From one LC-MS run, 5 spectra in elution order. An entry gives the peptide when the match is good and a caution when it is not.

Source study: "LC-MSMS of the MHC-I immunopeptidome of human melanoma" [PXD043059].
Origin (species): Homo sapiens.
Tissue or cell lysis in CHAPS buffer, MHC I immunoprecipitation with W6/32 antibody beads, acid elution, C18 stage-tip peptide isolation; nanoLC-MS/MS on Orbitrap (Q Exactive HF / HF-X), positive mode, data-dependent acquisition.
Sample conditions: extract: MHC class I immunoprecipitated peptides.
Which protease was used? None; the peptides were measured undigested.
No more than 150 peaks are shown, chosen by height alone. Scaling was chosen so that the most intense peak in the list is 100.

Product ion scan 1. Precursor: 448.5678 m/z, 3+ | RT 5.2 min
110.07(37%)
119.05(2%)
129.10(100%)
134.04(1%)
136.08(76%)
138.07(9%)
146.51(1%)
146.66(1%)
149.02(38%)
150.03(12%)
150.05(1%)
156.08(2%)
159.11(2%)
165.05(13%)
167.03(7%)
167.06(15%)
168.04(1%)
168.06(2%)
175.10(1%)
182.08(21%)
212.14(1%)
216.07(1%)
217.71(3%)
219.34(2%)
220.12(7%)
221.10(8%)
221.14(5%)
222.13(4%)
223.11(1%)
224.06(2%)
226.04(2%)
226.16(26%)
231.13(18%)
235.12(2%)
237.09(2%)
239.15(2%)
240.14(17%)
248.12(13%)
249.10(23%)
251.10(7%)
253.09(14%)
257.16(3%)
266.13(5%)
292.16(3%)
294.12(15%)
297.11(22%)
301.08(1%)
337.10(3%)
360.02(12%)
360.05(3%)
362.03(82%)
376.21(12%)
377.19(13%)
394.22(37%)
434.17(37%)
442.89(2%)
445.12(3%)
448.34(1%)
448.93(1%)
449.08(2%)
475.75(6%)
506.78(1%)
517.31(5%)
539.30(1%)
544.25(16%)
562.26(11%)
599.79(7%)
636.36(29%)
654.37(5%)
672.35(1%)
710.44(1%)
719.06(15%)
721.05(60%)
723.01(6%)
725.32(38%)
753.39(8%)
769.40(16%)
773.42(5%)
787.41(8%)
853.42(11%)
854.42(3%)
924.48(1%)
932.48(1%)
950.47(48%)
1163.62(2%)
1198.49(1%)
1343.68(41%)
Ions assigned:
182.08,y1
297.11,y2
434.17,y3
562.26,y4
725.32,y5
853.42,y6
950.47,y7
257.16,b2
394.22,b3
544.25,y4-H2O
599.79,y9-NH3(2+)
239.15,b2-H2O
240.14,b2-NH3
376.21,b3-H2O
377.19,b3-NH3
442.89,precursor-NH3(3+)
672.35,precursor(2+)
1343.68,precursor
517.31,internal-PKYK
654.37,internal-PKYKH
769.40,internal-PKYKHD
136.08,imm Y
854.42,y6 M+1
Call: KQHPKYKHDY
Conf.: almost certain, 99%
Modifications: none; Calculated mass: 1342.6782 Da; Bonds covered: 8 of 9; Order not shown by the fragments: K1-Q2

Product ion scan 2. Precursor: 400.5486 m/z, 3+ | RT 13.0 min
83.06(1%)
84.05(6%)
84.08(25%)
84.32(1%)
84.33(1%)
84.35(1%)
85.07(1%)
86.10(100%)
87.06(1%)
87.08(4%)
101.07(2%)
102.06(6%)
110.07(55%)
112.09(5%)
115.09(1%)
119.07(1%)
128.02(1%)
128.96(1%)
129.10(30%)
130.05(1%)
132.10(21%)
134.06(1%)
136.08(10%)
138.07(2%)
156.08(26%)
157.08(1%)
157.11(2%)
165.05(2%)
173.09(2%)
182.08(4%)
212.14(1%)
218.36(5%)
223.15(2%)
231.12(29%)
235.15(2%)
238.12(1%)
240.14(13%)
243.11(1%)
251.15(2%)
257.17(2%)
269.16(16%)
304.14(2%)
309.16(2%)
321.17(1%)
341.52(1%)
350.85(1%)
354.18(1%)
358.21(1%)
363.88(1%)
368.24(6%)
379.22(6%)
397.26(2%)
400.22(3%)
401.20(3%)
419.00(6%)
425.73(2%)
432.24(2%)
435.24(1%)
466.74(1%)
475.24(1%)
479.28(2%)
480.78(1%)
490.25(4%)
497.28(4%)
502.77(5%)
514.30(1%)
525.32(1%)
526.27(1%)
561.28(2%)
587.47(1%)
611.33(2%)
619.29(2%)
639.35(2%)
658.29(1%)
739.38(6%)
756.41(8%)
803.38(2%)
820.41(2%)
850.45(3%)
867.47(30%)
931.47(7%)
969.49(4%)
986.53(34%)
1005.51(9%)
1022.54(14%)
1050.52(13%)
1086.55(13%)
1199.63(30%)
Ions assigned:
132.10,y1
269.16,y2
397.26,y3
525.32,y4
639.35,y5
304.14,b2
432.24,b3
561.28,b4
803.38,b6
931.47,b7
251.15,y2-H2O
240.14,b2-CH4SO
368.24,b3-CH4SO
497.28,b4-CH4SO
611.33,b5-CH4SO
658.29,b5-NH3
739.38,b6-CH4SO
867.47,b7-CH4SO
1050.52,b8-H2O
526.27,b8-NH3(2+)
379.22,precursor-CH4SO(3+)
1199.63,precursor
84.05,imm E-H2O
84.08,imm K-NH3
86.10,imm L/I
87.06,imm N
101.07,imm Q
102.06,imm E
110.07,imm H
112.09,imm R-NH3
Call: RM[+15.9949]KENQKHI
Conf.: almost certain, 99%
Modifications: oxidation on M2; Calculated mass: 1198.6241 Da; Bonds covered: 7 of 8; Order not shown by the fragments: R1-M2

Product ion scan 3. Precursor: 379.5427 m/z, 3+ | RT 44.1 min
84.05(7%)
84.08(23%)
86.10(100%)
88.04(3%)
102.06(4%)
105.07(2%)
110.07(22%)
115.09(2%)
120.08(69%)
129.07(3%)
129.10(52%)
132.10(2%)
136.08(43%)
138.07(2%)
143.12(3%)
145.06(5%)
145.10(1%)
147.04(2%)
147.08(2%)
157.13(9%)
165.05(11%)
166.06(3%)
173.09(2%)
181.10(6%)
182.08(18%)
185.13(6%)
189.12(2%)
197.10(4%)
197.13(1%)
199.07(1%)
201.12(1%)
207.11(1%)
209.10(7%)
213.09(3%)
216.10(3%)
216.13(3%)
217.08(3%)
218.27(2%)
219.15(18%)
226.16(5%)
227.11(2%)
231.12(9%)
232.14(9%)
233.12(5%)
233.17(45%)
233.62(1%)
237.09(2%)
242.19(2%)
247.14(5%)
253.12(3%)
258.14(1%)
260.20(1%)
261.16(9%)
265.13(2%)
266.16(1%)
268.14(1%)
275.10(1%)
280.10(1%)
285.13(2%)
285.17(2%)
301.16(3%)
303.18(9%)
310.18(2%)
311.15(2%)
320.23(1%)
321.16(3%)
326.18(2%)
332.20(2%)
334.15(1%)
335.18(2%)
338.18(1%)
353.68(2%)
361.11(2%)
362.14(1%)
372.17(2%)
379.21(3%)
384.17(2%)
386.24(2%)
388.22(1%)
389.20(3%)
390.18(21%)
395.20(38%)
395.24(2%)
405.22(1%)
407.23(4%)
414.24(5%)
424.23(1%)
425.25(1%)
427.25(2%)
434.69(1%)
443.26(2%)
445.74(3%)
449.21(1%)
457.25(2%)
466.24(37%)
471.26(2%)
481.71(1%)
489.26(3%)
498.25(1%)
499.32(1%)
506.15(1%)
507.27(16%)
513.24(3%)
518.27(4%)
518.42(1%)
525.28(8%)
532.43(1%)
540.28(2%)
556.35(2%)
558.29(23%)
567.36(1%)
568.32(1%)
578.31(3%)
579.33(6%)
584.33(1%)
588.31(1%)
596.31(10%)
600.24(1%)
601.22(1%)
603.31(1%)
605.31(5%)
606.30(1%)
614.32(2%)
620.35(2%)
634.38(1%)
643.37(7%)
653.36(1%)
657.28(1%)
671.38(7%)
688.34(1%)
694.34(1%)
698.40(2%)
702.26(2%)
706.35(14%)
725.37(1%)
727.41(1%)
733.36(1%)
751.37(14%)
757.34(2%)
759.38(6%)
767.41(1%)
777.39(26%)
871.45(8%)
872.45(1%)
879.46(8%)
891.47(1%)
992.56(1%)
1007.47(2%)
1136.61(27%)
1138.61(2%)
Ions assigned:
182.08,y1
338.18,y2
395.20,y3
466.24,y4
579.33,y5
694.34,y6
751.37,y7
879.46,y8
992.56,y9
525.28,y10(2+)
145.06,b2
258.14,b3
386.24,b4
443.26,b5
558.29,b6
671.38,b7
321.16,y2-NH3
449.21,y4-NH3
733.36,y7-H2O
425.25,b5-H2O
540.28,b6-H2O
653.36,b7-H2O
725.37,b8-NH3
1136.61,precursor
285.17,internal-AGR
414.24,internal-LKGD
84.08,imm K-NH3
86.10,imm L/I
88.04,imm D
136.08,imm Y
Call: SGLKGDLAGRY
Conf.: almost certain, 99%
Modifications: none; Calculated mass: 1135.5986 Da; Bonds covered: 10 of 10; Order not shown by the fragments: none
Likely also present: VFIATSKHAY [z=3] - b2 247.14, y2 253.12, y3 390.18, y4 518.27, y5 605.31, y6 706.35, y7 777.39

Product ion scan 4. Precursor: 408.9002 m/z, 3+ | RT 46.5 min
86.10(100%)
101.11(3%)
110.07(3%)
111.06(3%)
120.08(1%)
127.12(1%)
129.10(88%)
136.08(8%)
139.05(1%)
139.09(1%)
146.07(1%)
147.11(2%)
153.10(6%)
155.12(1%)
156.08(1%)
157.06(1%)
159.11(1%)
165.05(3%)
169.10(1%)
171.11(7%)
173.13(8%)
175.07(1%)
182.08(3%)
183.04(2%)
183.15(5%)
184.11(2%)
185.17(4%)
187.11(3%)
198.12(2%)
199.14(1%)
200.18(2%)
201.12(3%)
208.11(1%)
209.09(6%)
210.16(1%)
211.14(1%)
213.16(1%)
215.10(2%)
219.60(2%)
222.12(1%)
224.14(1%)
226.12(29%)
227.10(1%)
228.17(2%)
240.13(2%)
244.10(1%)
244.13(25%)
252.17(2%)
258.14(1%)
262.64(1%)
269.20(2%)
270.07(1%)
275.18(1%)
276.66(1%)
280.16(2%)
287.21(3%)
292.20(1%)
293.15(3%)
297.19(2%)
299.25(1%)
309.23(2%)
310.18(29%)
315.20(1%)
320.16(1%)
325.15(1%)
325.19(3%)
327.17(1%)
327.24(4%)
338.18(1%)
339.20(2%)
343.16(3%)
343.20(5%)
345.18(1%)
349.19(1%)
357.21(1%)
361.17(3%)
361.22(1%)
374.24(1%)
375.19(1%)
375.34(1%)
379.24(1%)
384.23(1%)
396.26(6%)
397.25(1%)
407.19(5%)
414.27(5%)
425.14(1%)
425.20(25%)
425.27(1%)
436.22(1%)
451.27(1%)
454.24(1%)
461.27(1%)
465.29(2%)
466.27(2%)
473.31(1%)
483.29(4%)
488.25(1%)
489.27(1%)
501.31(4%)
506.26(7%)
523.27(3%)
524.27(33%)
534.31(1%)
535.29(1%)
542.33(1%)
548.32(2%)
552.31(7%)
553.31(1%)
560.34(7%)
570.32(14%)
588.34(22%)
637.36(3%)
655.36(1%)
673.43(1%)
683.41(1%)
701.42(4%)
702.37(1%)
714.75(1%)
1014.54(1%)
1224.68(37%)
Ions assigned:
182.08,y1
310.18,y2
425.20,y3
524.27,y4
262.64,y4(2+)
637.36,y5
228.17,b2
327.24,b3
414.27,b4
501.31,b5
588.34,b6
701.42,b7
293.15,y2-NH3
407.19,y3-H2O
506.26,y4-H2O
210.16,b2-H2O
211.14,b2-NH3
309.23,b3-H2O
155.12,b3-H2O(2+)
396.26,b4-H2O
483.29,b5-H2O
570.32,b6-H2O
683.41,b7-H2O
101.11,a1
200.18,a2
299.25,a3
473.31,a5
560.34,a6
673.43,a7
1224.68,precursor
157.06,internal-SS-H2O
159.11,internal-VS-CO
169.10,internal-VS-H2O
173.13,internal-SI-CO
175.07,internal-SS
185.17,internal-IV-CO
187.11,internal-VS
199.14,internal-VV
201.12,internal-SI
213.16,internal-IV
215.10,internal-VD
244.13,internal-DK
343.20,internal-VDK
375.19,internal-SSSI
86.10,imm L/I
136.08,imm Y
Call: KVVSSSIVDKY
Conf.: almost certain, 99%
Modifications: none; Calculated mass: 1223.6762 Da; Bonds covered: 9 of 10; Order not shown by the fragments: K1-V2

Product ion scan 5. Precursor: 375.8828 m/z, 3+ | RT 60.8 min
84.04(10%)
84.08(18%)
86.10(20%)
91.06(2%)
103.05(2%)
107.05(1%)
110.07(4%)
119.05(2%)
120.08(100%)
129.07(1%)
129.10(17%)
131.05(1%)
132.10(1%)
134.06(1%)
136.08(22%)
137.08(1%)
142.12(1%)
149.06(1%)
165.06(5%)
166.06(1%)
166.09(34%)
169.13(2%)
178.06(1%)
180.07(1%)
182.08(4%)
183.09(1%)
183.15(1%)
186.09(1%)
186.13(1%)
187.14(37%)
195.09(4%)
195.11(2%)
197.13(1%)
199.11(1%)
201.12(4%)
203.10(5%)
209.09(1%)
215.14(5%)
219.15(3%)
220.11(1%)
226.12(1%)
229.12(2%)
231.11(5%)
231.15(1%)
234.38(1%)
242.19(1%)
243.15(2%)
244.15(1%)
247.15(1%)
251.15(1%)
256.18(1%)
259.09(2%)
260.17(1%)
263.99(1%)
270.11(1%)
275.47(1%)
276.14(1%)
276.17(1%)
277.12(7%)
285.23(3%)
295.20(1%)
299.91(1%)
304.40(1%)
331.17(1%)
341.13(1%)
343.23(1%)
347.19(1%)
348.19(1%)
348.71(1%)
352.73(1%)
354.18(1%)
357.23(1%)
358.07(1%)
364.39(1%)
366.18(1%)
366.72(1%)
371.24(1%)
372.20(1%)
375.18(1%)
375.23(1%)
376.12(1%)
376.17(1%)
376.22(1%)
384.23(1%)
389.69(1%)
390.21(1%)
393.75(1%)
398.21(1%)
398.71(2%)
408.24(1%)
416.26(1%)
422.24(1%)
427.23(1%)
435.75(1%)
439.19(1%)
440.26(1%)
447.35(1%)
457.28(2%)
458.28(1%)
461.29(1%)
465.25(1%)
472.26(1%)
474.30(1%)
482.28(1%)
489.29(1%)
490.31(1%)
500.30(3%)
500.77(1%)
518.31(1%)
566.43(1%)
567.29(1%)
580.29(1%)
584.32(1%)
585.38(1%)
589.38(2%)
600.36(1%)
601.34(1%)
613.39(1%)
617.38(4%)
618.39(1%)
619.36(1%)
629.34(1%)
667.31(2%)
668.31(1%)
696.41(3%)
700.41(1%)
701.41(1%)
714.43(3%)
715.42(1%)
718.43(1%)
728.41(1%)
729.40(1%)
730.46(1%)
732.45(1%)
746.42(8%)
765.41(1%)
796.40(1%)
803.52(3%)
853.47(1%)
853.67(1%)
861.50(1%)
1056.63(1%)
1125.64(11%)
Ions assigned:
166.09,y1
215.14,b2
343.23,b3
457.28,b4
585.38,b5
732.45,b6
366.72,b6(2+)
416.26,b7(2+)
277.12,y2-H2O
197.13,b2-H2O
440.26,b4-NH3
714.43,b6-H2O
715.42,b6-NH3
472.26,b8-NH3(2+)
187.14,a2
201.12,internal-VE-CO
219.15,internal-FV-CO
229.12,internal-VE
242.19,internal-LK
243.15,internal-KN
247.15,internal-FV
371.24,internal-KNK
518.31,internal-KNKF
84.04,imm E-H2O
84.08,imm K-NH3
86.10,imm L/I
120.08,imm F
458.28,b4 M+1
Call: TLKNKFVEF
Conf.: more likely than not, 80%
Alternative assignments: anything else, less likely, 20%